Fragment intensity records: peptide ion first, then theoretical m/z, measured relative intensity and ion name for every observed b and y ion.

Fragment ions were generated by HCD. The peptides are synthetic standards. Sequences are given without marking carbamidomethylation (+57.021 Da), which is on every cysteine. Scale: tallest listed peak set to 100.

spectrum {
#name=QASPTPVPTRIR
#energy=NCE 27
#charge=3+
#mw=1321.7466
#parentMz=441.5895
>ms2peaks
838.526  4 "y7"; 642.405  14 "y5"; 597.851  19 "y11(2+)"; 562.333  83 "y10(2+)"; 518.817  78 "y9(2+)";
518.283  3 "b10(2+)"; 485.235  2 "b5"; 470.290  30 "y8(2+)"; 419.767  100 "y7(2+)"; 371.240  4 "y6(2+)";
321.706  13 "y5(2+)"; 287.135  4 "b3"; 200.103  9 "b2"; 175.119  9 "y1"
}

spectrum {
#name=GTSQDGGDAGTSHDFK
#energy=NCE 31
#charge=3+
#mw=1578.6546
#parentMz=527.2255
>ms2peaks
1206.502  13 "y12"; 1091.475  21 "y11"; 862.405  23 "y8"; 791.368  51 "y7"; 734.347  17 "y6";
711.300  57 "y14(2+)"; 667.784  16 "y13(2+)"; 633.299  25 "y5"; 603.755  100 "y12(2+)"; 546.241  54 "y11(2+)";
489.220  16 "y9(2+)"; 431.706  23 "y8(2+)"; 409.208  9 "y3"; 396.188  11 "y7(2+)"; 367.677  9 "y6(2+)";
317.153  6 "y5(2+)"; 294.181  71 "y2"; 159.076  52 "b2"; 147.113  36 "y1"
}

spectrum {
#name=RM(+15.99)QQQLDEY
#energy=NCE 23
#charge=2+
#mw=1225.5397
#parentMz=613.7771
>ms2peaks
1045.473  65 "b8"; 923.411  2 "y7"; 916.431  85 "b7"; 801.404  100 "b6"; 795.352  2 "y6";
688.320  73 "b5"; 667.293  8 "y5"; 560.261  32 "b4"; 539.235  12 "y4"; 523.240  53 "b8(2+)";
458.719  48 "b7(2+)"; 432.202  14 "b3"; 426.151  22 "y3"; 401.205  21 "b6(2+)"; 344.663  28 "b5(2+)";
311.124  23 "y2"; 304.144  7 "b2"; 280.634  4 "b4(2+)"; 182.081  48 "y1"
}

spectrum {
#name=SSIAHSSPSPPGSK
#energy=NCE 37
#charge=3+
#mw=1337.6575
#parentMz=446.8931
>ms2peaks
1051.517  1 "y11"; 980.480  1 "y10"; 854.400  2 "b9"; 843.421  15 "y9"; 767.368  2 "b8";
756.389  8 "y8"; 670.315  9 "b7"; 669.357  12 "y7"; 626.320  1 "y13(2+)"; 583.283  10 "b6";
582.804  1 "y12(2+)"; 572.304  12 "y6"; 553.267  1 "b12(2+)"; 526.262  2 "y11(2+)"; 496.251  13 "b5";
490.743  9 "y10(2+)"; 485.272  100 "y5"; 388.219  68 "y4"; 384.188  1 "b8(2+)"; 359.193  1 "b4";
335.182  3 "y7(2+)"; 291.166  17 "y3"; 288.155  3 "b3"; 248.629  1 "b5(2+)"; 243.140  12 "y5(2+)";
234.145  13 "y2"; 194.613  1 "y4(2+)"; 175.071  16 "b2"; 147.113  8 "y1"
}

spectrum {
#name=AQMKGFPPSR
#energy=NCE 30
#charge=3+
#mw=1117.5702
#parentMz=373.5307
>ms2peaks
788.441  8 "y7"; 663.328  14 "b6"; 660.346  34 "y6"; 603.325  7 "y5"; 516.260  10 "b5";
459.238  4 "b4"; 456.257  64 "y4"; 394.724  3 "y7(2+)"; 359.204  100 "y3"; 331.143  2 "b3";
262.151  8 "y2"; 228.632  28 "y4(2+)"; 200.103  21 "b2"; 175.119  42 "y1"
}

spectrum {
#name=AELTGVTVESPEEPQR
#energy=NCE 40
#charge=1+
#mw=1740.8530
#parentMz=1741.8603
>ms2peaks
1541.781  3 "y14"; 1327.649  4 "y12"; 1171.559  1 "y10"; 1070.511  3 "y9"; 971.443  3 "y8";
842.400  36 "y7"; 755.368  20 "y6"; 672.356  5 "b7"; 658.315  2 "y5"; 571.309  8 "b6";
529.273  30 "y4"; 472.240  8 "b5"; 415.219  5 "b4"; 400.230  100 "y3"; 314.171  7 "b3";
303.178  3 "y2"; 201.087  14 "b2"; 175.119  40 "y1"
}

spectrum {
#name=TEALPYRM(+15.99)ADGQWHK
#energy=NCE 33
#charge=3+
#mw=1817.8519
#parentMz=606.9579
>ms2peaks
859.409  6 "y14(2+)"; 841.395  3 "y7"; 794.888  62 "y13(2+)"; 770.358  8 "y6"; 759.370  20 "y12(2+)";
702.828  97 "y11(2+)"; 655.331  20 "y5"; 654.301  4 "y10(2+)"; 470.251  8 "y3"; 415.219  3 "b4";
302.135  75 "b3"; 284.172  24 "y2"; 231.098  100 "b2"; 147.113  21 "y1"
}

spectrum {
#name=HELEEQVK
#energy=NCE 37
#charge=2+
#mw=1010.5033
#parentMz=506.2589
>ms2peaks
874.452  16 "y7"; 766.337  51 "b6"; 745.409  15 "y6"; 638.278  64 "b5"; 509.235  49 "b4";
380.193  32 "b3"; 319.643  8 "b5(2+)"; 267.109  100 "b2"; 246.181  42 "y2"; 147.113  97 "y1"
}

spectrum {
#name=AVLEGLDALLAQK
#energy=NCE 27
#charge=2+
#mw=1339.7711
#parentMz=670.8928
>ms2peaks
1170.673  41 "y11"; 1066.614  1 "b11"; 1057.589  61 "y10"; 995.577  3 "b10"; 928.546  100 "y9";
882.493  6 "b9"; 871.525  15 "y8"; 769.409  4 "b8"; 758.441  41 "y7"; 698.372  2 "b7";
643.414  15 "y6"; 635.374  2 "y12(2+)"; 585.840  35 "y11(2+)"; 583.345  7 "b6"; 572.377  10 "y5";
529.298  3 "y10(2+)"; 470.261  8 "b5"; 464.777  1 "y9(2+)"; 459.293  17 "y4"; 413.239  14 "b4";
346.208  21 "y3"; 284.197  27 "b3"; 275.171  7 "y2"; 171.113  44 "b2"; 147.113  5 "y1"
}

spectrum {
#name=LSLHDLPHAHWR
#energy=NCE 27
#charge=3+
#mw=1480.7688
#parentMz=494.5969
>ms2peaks
1031.517  11 "y8"; 984.526  4 "b9"; 916.490  10 "y7"; 803.406  33 "y6"; 776.430  4 "b7";
706.353  9 "y5"; 684.850  49 "y11(2+)"; 679.377  8 "b6"; 641.334  39 "y10(2+)"; 584.792  100 "y9(2+)";
569.294  34 "y4"; 566.293  16 "b5"; 516.262  43 "y8(2+)"; 498.257  33 "y3"; 492.767  5 "b9(2+)";
458.749  19 "y7(2+)"; 451.266  4 "b4"; 402.207  31 "y6(2+)"; 361.198  9 "y2"; 353.680  7 "y5(2+)";
285.151  10 "y4(2+)"; 249.632  6 "y3(2+)"; 201.123  29 "b2"; 175.119  14 "y1"
}

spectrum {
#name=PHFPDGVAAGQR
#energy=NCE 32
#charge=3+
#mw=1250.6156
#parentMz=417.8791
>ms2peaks
821.394  5 "b8"; 750.357  20 "b7"; 651.289  58 "b6"; 502.273  100 "y5"; 431.236  78 "y4";
382.187  31 "b3"; 360.199  62 "y3"; 326.148  15 "b6(2+)"; 303.178  11 "y2"; 251.640  5 "y5(2+)";
235.119  55 "b2"; 175.119  55 "y1"
}

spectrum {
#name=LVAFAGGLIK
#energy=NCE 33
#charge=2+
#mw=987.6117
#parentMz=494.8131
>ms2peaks
875.535  11 "y9"; 842.513  1 "b9"; 776.466  100 "y8"; 729.429  5 "b8"; 705.429  27 "y7";
616.345  1 "b7"; 558.361  24 "y6"; 487.324  14 "y5"; 430.302  3 "y4"; 373.281  3 "y3";
353.218  2 "y7(2+)"; 284.197  10 "b3"; 260.197  8 "y2"; 213.160  45 "b2"; 147.113  7 "y1"
}